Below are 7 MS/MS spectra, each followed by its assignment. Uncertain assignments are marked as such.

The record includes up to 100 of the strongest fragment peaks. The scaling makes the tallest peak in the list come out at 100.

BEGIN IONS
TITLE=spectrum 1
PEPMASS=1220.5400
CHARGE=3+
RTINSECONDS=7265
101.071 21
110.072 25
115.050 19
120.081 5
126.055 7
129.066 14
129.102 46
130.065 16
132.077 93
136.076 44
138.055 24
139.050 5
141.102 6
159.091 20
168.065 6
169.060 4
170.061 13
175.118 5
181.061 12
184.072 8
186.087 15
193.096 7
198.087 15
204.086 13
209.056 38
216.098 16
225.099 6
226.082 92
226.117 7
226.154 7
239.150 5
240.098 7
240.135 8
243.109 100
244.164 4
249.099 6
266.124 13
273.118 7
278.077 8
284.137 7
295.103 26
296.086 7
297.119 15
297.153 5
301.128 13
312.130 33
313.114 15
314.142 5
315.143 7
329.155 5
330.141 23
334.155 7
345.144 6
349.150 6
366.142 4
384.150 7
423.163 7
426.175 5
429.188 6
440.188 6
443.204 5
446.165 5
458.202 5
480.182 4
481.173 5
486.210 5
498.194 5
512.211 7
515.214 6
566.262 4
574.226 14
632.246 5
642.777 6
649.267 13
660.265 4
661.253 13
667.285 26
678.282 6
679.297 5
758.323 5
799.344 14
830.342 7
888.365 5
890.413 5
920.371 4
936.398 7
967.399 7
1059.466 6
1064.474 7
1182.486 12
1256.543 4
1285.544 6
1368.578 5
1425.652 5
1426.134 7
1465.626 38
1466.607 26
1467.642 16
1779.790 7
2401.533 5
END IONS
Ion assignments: 101.071: imm Q; 110.072: imm H; 120.081: imm F; 136.076: imm Y; 159.091: imm W; 225.099: b2-H2O; 226.082: b2-NH3; 243.109: b2; 273.118: SQG internal; 312.130: b3-H2O; 313.114: b3-NH3; 314.142: QQG internal; 330.141: b3; 345.144: y2; 349.150: QGY internal; 429.188: NQW internal; 440.188: b4-H2O; 443.204: QWQ internal; 458.202: b4; 486.210: YHQG internal; 498.194: b5-NH3; 512.211: y4-H2O; 515.214: b5; 660.265: b6-H2O; 661.253: b6-NH3; 667.285: y5; 678.282: b6; 830.342: y6; 920.371: b8; 967.399: y7; 1182.486: y9; 1368.578: y10; 1425.652: y22-NH3²⁺; 1465.626: y11
Peptide candidates:
* NQSQGYNQWQQGQFWGQKPWSQHYHQGYY with an M+1 precursor - 0.60
* NQSQGYNQWQQGQFWGQ[Deamidated]KPWSQHYHQGYY - 0.25
The extra dalton could be deamidation or an isotope peak.
Protein's organism: Homo sapiens | Neutral mass: 3658.598 Da (M+1 peak)

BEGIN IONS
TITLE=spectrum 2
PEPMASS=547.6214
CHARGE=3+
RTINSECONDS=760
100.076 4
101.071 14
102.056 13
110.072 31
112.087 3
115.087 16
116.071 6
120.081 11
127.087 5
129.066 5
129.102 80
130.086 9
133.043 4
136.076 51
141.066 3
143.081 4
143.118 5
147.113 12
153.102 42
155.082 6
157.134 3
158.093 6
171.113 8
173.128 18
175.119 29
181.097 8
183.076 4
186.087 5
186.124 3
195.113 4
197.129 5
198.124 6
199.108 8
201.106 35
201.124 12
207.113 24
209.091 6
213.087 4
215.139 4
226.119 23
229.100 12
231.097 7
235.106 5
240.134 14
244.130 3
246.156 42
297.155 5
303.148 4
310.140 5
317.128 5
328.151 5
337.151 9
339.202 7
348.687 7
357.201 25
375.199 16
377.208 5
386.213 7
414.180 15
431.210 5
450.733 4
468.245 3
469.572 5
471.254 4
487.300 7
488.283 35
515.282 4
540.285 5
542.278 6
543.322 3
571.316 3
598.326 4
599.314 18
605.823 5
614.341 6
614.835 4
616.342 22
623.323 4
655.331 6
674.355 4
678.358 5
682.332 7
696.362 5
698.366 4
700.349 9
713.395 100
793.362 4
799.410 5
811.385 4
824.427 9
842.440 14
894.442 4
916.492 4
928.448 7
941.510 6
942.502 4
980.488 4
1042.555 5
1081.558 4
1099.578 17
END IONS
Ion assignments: 101.071: imm Q; 102.056: imm E; 112.087: imm R-NH3; 158.093: y1-NH3; 173.128: TV-CO internal; 175.119: y1; 186.087: GQ internal; 186.124: KG internal; 198.124: PQ-CO internal; 201.106: a2; 201.124: TV internal; 226.119: PQ internal; 229.100: b2; 246.156: y2; 317.128: MGQ internal; 339.202: PQL internal; 348.687: y6-NH3²⁺; 357.201: y6²⁺; 375.199: y3; 414.180: b4; 468.245: EPQL internal; 471.254: y8²⁺; 488.283: y4; 542.278: b5; 598.326: y5-H2O; 599.314: y5-NH3; 605.823: y11-NH3²⁺; 614.341: y11²⁺; 616.342: y5; 678.358: y12²⁺; 682.332: b7-H2O; 696.362: y6-NH3; 698.366: y13-NH3²⁺; 700.349: b7; 713.395: y6; 799.410: b8; 824.427: y7-H2O; 842.440: y7; 928.448: b9; 941.510: y8; 1042.555: y9; 1081.558: y10-H2O; 1099.578: y10
Peptide candidates:
* PMGQKGTVEPQLEAR - 0.99
Theoretical neutral mass: 1639.8352 Da | Explained intensity: 54% | Bond coverage: 13 of 14 | Protein's organism: Homo sapiens | Neutral mass: 1639.842 Da

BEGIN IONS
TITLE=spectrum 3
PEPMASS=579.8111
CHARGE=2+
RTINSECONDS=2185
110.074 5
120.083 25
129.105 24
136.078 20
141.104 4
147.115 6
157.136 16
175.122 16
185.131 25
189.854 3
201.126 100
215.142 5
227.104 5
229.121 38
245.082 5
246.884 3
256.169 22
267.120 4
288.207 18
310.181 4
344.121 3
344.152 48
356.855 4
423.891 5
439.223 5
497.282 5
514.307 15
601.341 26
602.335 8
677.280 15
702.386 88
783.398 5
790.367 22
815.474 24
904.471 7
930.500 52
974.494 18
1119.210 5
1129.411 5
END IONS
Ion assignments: 129.105: y1-H2O; 136.078: imm Y; 147.115: y1; 201.126: a2; 215.142: IT internal; 229.121: b2; 310.181: y2; 344.152: b3; 439.223: b4-H2O; 601.341: y4; 702.386: y5; 815.474: y6; 930.500: y7
Peptide candidates:
* LDDITKYYK - 0.95
Theoretical neutral mass: 1157.5968 Da | Explained intensity: 62% | Bond coverage: 6 of 8 | Neutral mass: 1157.608 Da

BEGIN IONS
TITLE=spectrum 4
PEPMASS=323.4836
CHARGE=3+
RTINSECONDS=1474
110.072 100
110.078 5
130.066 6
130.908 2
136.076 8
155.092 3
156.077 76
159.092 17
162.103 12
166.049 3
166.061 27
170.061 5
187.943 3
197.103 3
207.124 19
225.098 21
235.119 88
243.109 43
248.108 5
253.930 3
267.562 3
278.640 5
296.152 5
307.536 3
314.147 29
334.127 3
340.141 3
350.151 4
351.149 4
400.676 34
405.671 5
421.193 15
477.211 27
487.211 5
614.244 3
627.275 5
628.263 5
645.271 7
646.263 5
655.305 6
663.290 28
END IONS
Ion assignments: 110.072: imm H; 136.076: imm Y; 156.077: y1; 159.092: imm W; 207.124: PH-CO internal; 225.098: y2-H2O; 235.119: PH internal; 243.109: y2; 314.147: y3; 350.151: WY internal; 400.676: y6²⁺; 477.211: y4; 487.211: HWY internal; 645.271: y5-H2O; 655.305: b5; 663.290: y5
Peptide candidates:
* APHWYASH - 0.99
Theoretical neutral mass: 967.4300 Da | Explained intensity: 78% | Bond coverage: 6 of 7 | Protein's organism: Homo sapiens | Neutral mass: 967.429 Da

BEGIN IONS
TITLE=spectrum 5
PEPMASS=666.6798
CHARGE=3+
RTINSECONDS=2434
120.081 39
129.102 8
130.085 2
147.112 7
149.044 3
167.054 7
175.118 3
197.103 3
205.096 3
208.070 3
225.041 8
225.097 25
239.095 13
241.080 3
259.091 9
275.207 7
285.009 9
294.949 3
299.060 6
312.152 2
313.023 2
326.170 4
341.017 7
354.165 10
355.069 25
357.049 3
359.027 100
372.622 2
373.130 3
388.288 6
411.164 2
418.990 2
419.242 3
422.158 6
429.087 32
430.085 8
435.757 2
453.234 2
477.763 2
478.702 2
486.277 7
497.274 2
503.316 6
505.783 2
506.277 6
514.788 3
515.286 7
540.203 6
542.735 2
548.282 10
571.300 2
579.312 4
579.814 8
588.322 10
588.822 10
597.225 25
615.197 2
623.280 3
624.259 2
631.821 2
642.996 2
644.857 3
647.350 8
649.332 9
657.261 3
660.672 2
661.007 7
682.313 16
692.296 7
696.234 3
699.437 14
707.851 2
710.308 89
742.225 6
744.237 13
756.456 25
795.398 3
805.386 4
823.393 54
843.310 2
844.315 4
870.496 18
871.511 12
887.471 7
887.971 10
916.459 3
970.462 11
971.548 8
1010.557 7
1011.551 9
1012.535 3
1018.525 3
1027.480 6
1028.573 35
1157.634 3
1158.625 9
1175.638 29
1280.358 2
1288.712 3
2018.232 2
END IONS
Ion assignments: 120.081: imm F; 129.102: y1-H2O; 130.085: y1-NH3; 147.112: y1; 197.103: a2; 205.096: FG internal; 225.097: b2; 241.080: EE-H2O internal; 259.091: EE internal; 275.207: y2; 312.152: PVD internal; 388.288: y3; 411.164: b4; 435.757: y8²⁺; 477.763: y9-NH3²⁺; 486.277: y9²⁺; 503.316: y4; 505.783: y10-H2O²⁺; 506.277: y10-NH3²⁺; 514.788: y10²⁺; 540.203: b5; 579.312: y11-H2O²⁺; 579.814: y11-NH3²⁺; 588.322: y11²⁺; 588.822: y11²⁺ 13C; 597.225: b6; 644.857: y12²⁺; 660.672: precursor-H2O³⁺; 661.007: precursor-NH3³⁺; 682.313: a7; 692.296: b7-H2O; 699.437: y6; 710.308: b7; 756.456: y7; 795.398: a8; 805.386: b8-H2O; 823.393: b8; 870.496: y8; 887.471: y17²⁺; 887.971: y17²⁺ 13C; 970.462: b9; 971.548: y9; 1010.557: y10-H2O; 1011.551: y10-NH3; 1027.480: b10; 1028.573: y10; 1157.634: y11-H2O; 1175.638: y11; 1288.712: y12
Peptide candidates:
* SHGEEGIIFGTNGPVDLKK - 0.99
Theoretical neutral mass: 1997.0218 Da | Explained intensity: 60% | Bond coverage: 15 of 18 | Protein's organism: Homo sapiens | Neutral mass: 1997.018 Da

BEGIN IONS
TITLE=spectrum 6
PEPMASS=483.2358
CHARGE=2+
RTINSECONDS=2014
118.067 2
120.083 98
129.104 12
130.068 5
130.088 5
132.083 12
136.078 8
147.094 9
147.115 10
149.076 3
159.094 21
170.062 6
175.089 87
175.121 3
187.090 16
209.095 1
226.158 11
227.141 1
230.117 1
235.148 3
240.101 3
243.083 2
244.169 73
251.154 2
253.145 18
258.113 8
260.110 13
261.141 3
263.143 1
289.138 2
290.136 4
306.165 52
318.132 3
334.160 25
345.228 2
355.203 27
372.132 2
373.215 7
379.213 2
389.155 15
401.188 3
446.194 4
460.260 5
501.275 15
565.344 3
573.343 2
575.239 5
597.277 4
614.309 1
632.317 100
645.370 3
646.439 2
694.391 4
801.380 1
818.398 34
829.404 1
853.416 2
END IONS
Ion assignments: 120.083: imm F; 129.104: y1-H2O; 130.088: y1-NH3; 147.115: y1; 159.094: imm W; 226.158: y2-H2O; 227.141: y2-NH3; 230.117: QE-CO internal; 240.101: QE-H2O internal; 244.169: y2; 258.113: QE internal; 260.110: MQ internal; 290.136: WM-CO internal; 306.165: a2; 318.132: WM internal; 334.160: b2; 355.203: y3-H2O; 373.215: y3; 389.155: MQE internal; 401.188: y6-NH3²⁺; 446.194: WMQ internal; 501.275: y4; 575.239: WMQE internal; 614.309: y5-H2O; 632.317: y5; 801.380: y6-NH3; 818.398: y6
Peptide candidates:
* FWMQEPK - 0.99
Theoretical neutral mass: 964.4477 Da | Explained intensity: 72% | Bond coverage: 6 of 6 | Protein's organism: Homo sapiens | Neutral mass: 964.457 Da

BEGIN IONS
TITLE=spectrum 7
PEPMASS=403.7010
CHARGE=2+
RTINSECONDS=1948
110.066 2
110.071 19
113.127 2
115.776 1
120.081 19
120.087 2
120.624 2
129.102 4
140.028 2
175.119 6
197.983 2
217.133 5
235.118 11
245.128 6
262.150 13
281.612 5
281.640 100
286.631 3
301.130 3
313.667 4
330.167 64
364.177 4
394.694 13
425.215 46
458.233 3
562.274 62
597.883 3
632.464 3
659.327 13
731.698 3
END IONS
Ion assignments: 110.071: imm H; 120.081: imm F; 175.119: y1; 217.133: a2; 235.118: PH internal; 245.128: b2; 262.150: y2; 281.640: y4²⁺; 301.130: HY internal; 330.167: y5²⁺; 364.177: b3-H2O; 394.694: precursor-H2O²⁺; 425.215: y3; 562.274: y4; 659.327: y5
Peptide candidates:
* FPHYSR - 0.99
Theoretical neutral mass: 805.3871 Da | Explained intensity: 91% | Bond coverage: 5 of 5 | Protein's organism: Homo sapiens | Neutral mass: 805.387 Da

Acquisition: The analysed material came from Homo sapiens. For these spectra the fragmentation method was HCD.